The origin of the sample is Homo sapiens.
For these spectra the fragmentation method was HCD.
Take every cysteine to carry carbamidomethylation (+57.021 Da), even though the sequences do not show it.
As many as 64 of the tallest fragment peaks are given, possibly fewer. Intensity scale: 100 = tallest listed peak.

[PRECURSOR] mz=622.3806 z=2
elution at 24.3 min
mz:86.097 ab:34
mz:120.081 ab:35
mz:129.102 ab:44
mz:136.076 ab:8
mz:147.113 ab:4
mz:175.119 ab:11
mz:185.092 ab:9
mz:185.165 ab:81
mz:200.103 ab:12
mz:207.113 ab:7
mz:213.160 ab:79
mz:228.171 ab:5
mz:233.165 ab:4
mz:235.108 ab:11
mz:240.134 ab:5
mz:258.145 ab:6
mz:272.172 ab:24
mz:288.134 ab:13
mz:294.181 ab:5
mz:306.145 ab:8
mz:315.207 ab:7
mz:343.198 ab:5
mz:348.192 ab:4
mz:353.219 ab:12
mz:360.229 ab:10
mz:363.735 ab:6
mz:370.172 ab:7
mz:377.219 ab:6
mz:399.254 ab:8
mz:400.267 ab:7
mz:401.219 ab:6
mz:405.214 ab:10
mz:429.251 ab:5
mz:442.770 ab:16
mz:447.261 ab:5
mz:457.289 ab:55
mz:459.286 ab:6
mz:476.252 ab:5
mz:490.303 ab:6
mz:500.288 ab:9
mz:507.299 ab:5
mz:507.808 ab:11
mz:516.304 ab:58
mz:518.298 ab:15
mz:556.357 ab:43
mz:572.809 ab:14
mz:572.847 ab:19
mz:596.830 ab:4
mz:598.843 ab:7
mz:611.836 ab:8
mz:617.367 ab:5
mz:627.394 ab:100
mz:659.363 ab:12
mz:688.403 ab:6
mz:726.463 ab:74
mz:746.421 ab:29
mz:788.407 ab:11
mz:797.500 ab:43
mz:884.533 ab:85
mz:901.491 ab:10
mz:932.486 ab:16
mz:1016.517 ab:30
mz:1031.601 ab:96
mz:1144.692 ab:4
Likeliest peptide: VLFSAVAVGKPR
Confidence: 99%
Backbone bonds with an ion: 11 of 11 | Species: Homo sapiens | Measured neutral mass: 1242.747 Da | Residues the ladder does not order: none
Ion assignments: 86.10 -> Imm-L/I, 120.08 -> Imm-F, 175.12 -> y1, 185.17 -> a2, 207.11 -> int FS-CO, 213.16 -> b2, 235.11 -> int FS, 240.13 -> int SAV-H2O, 258.15 -> int SAV, 272.17 -> y2, 288.13 -> int FSA-H2O, 306.15 -> int FSA, 348.19 -> int LFS, 360.23 -> b3, 363.74 -> y7(2+), 399.25 -> y8(2+), 400.27 -> y3, 405.21 -> int FSAV, 429.25 -> b4-H2O, 442.77 -> y9(2+), 447.26 -> b4, 457.29 -> y4, 490.30 -> a5, 500.29 -> b5-H2O, 507.30 -> y10-H2O(2+), 516.30 -> y10(2+), 518.30 -> b5, 556.36 -> y5, 572.85 -> y11(2+), 617.37 -> b6, 627.39 -> y6, 688.40 -> b7, 726.46 -> y7, 797.50 -> y8, 884.53 -> y9, 1031.60 -> y10, 1144.69 -> y11